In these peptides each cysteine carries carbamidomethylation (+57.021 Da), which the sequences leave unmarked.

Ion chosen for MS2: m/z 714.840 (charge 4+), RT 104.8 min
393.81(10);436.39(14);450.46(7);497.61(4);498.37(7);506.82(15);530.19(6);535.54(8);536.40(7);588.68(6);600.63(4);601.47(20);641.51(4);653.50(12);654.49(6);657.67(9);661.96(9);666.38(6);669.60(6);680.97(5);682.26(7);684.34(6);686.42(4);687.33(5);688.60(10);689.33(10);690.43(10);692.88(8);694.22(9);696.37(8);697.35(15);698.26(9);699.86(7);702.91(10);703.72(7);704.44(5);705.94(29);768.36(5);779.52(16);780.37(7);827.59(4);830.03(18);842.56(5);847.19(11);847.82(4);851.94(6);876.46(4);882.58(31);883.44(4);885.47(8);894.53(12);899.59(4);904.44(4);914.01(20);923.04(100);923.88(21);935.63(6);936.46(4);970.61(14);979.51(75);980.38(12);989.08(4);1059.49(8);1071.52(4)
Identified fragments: 779.52: y12++ | 830.03: y13++ | 894.53: y14++ | 923.04: y15++ | 979.51: y16++ | 653.50: y16+++ | 689.33: b6+ | 393.81: b7++ | 899.59: b8+ | 506.82: b9++ | 535.54: b10++ | 876.46: b15++ | 914.01: y15-H2O++ | 970.61: y16-H2O++ | 768.36: b7-H2O+ | 882.58: b8-NH3+ | 883.44: b8-NH3+ isotope
Sequences that fit:
* TTKPFNPLLGETYECDRTDDLGWK | high, 99%
Formula: C126H190N32O42S
Share of listed intensity explained: 49%
Backbone bonds with an ion: 8 of 23
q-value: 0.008
Precursor neutral mass: 2855.331 Da
Order taken from the database: T1-N6, Y13-C15, D16-K24

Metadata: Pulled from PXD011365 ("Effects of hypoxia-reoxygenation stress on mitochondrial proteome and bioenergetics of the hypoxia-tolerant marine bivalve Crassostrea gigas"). The sample originates from Magallana gigas. Sample details: material: gill mitochondria; extract: phosphoprotein-enriched mitochondrial proteins. enzyme=trypsin. The fragments were produced by CID. Fragment masses are of low resolution, good to about 0.5 m/z.